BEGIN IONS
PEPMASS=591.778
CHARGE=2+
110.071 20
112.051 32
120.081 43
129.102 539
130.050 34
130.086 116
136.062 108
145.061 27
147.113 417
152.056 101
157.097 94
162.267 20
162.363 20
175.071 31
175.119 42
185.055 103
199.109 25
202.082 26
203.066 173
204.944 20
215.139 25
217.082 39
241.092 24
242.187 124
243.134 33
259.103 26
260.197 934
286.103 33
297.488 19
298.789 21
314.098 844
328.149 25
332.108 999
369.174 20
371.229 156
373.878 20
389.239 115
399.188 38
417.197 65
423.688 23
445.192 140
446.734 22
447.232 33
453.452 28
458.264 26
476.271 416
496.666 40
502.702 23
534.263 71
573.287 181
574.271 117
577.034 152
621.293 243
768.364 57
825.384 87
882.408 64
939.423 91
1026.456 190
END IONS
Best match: GVSGGGFSSASNR [firm]
Modifications: none | Calculated monoisotopic mass: 1181.5425 Da | Protein: Keratin, type II cytoskeletal 3 (KRT3, P12035) | Species: Homo sapiens
Identified fragments:
m/z 120.08: imm F
m/z 129.10: a2
m/z 157.10: b2
m/z 175.12: y1
m/z 202.08: internal SGG
m/z 259.10: internal SGGG
m/z 447.23: y4
m/z 534.26: y5
m/z 621.29: y6
m/z 768.36: y7
m/z 825.38: y8
m/z 882.41: y9
m/z 939.42: y10
m/z 1026.46: y11

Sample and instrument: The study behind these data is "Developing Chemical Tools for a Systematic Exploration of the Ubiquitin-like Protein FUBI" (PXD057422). The biological material was derived from Homo sapiens. Conditions of this sample: strain: HEK293T; material: cell lysate pulldown; extract: neutravidin affinity pulldown. Proteins were subjected to digestion with trypsin. Note that the instrument was Orbitrap Exploris 480. Where isotope peaks gave a fragment's charge, it was converted to its singly charged m/z.